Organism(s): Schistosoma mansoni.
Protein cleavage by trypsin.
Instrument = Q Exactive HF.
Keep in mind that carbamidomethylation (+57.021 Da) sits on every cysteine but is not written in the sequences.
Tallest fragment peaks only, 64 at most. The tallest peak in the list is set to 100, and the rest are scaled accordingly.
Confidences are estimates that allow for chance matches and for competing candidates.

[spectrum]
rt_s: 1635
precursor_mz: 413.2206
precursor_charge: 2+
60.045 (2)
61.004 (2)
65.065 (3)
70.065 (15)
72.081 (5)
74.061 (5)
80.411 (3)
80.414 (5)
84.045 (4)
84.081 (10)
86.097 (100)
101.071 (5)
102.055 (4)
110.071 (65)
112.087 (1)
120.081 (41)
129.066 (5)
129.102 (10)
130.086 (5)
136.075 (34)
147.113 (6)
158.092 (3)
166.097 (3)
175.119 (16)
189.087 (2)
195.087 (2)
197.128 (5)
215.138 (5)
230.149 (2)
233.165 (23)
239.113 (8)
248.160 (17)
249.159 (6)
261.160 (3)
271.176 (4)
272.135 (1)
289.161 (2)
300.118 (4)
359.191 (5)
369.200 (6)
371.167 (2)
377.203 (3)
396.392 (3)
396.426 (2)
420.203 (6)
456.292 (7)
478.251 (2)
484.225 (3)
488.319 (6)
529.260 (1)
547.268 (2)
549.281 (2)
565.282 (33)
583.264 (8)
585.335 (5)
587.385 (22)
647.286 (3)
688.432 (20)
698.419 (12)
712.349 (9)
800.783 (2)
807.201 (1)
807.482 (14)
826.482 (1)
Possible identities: {"LFSTETK": "99%"}
PTMs: none | Molecular formula: C37H60N8O13 | Calculated mass: 824.4280 Da | Backbone bonds with an ion: 6 of 6 | Source protein: Large ribosomal subunit protein eL6 (G4VTG3) | Taxon: Schistosoma mansoni | Observed mass: 824.427 Da | Order not shown by the fragments: none
Marked peaks: {"immonium S": 60.045, "immonium T": 74.061, "immonium E-H2O": 84.045, "immonium K-NH3": 84.081, "immonium L/I": 86.097, "immonium E": 102.055, "immonium F": 120.081, "y1-H2O": 129.102, "y1-NH3": 130.086, "y1": 147.113, "ST internal": 189.087, "y2-H2O": 230.149, "a2": 233.165, "y2": 248.160, "b2": 261.160, "y3-H2O": 359.191, "y3": 377.203, "y4": 478.251, "y5-H2O": 547.268, "y5": 565.282, "y6": 712.349}